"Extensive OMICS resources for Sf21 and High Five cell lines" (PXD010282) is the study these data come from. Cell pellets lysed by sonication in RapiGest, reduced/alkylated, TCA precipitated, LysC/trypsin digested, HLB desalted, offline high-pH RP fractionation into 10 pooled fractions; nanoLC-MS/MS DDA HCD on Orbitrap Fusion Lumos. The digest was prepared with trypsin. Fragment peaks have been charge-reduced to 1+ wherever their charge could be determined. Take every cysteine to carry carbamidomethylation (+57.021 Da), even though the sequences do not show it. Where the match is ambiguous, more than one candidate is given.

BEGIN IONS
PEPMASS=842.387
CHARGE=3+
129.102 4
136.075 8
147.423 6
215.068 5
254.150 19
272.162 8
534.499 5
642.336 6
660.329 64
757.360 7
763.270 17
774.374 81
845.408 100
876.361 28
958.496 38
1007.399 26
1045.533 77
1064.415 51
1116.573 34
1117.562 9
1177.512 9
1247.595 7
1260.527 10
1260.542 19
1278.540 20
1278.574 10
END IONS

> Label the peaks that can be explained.
136.075 [imm(Y)]; 254.150 [int. GIT-H2O]; 272.162 [int. GIT]; 660.329 [y6]; 757.360 [y7-NH3]; 763.270 [b6]; 774.374 [y7]; 845.408 [y8]; 876.361 [b7]; 958.496 [y9]; 1007.399 [b8]; 1045.533 [y10]; 1064.415 [b9]; 1116.573 [y11]; 1177.512 [b10]; 1247.595 [y12]; 1260.542 [b11-H2O]; 1278.540 [b11]

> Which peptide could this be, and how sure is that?
SEHDMYLMGITMASLANPAETSR - 0.99

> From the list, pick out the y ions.
y6, y7, y8, y9, y10, y11 and y12.